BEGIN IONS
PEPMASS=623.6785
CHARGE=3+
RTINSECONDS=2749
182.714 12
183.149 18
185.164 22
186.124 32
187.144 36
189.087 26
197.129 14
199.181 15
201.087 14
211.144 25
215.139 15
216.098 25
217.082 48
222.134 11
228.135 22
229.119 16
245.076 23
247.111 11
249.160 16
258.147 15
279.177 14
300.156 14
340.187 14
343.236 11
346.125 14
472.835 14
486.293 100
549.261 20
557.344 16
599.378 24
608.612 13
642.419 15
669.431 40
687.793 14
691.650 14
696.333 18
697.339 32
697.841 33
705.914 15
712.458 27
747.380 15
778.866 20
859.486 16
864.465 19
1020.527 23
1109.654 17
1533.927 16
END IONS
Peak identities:
486.293 → y4
599.378 → y5 +I
712.458 → y6 +L
705.914 → y13++
217.082 → b2 +TD
346.125 → b3 +E
258.147 → y2-H2O
189.087 → a2
300.156 → internal ELG
340.187 → internal PLE
Best hit: TDELGKIGDVELIPLEK
P(correct): 90%
Monoisotopic mass: 1868.0143 Da; Mass error: -0.3 ppm; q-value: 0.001; Organism: Chlorobaculum tepidum; Precursor neutral mass: 1868.014 Da; Order not shown by the fragments: T1-D2, G5-E11, P14-K17

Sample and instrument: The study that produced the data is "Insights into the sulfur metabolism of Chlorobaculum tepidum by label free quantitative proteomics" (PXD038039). The biological material was derived from Chlorobaculum tepidum TLS. Recorded for this sample: material: extracellular sulfur globules; time: 40 hours post incubation. Cleaved with trypsin. Fragmentation by HCD.